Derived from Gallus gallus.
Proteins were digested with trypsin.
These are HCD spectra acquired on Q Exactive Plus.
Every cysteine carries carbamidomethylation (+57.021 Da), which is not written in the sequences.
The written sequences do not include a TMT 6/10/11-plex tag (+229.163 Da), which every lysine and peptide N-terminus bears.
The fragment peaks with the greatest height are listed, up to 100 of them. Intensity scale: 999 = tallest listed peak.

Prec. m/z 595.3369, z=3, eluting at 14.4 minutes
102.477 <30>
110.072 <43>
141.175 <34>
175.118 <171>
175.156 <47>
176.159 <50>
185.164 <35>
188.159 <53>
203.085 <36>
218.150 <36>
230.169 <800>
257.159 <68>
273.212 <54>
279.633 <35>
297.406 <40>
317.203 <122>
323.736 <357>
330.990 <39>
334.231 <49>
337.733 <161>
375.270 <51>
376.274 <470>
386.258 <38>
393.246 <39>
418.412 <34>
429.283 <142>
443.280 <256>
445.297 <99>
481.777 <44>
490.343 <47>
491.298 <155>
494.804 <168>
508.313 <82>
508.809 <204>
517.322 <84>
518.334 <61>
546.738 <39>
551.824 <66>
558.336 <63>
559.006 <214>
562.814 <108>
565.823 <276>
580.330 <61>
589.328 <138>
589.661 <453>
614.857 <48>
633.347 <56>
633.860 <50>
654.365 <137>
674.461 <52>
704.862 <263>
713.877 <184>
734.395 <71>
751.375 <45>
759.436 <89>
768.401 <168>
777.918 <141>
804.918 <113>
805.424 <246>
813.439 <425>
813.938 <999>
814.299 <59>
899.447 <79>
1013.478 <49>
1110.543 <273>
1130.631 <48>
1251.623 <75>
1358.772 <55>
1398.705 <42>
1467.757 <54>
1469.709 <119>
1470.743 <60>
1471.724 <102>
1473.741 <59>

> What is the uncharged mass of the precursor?
M = (m/z − 1.00728) × 3 = 1782.989 Da.

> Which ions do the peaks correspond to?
[(230.17, "whole tag"), (317.20, "b1"), (337.73, "b2++"), (376.27, "y1"), (386.26, "b3++"), (443.28, "b4++"), (491.30, "y2"), (508.81, "b5++"), (565.82, "b6++"), (589.33, "parent-H2O+++"), (589.66, "parent-NH3+++"), (654.37, "y3"), (674.46, "b2"), (704.86, "b8++"), (734.40, "y8++"), (751.38, "y4-NH3"), (768.40, "y4"), (899.45, "y5"), (1013.48, "y6"), (1110.54, "y7"), (1130.63, "b6")]

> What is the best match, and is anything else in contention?
#1 SKPNMNYDK - very high

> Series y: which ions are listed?
y1, y2, y3, y4, y5, y6, y7 and y8.

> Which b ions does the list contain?
b1, b2, b3, b4, b5, b6 and b8.

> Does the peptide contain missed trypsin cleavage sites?
No.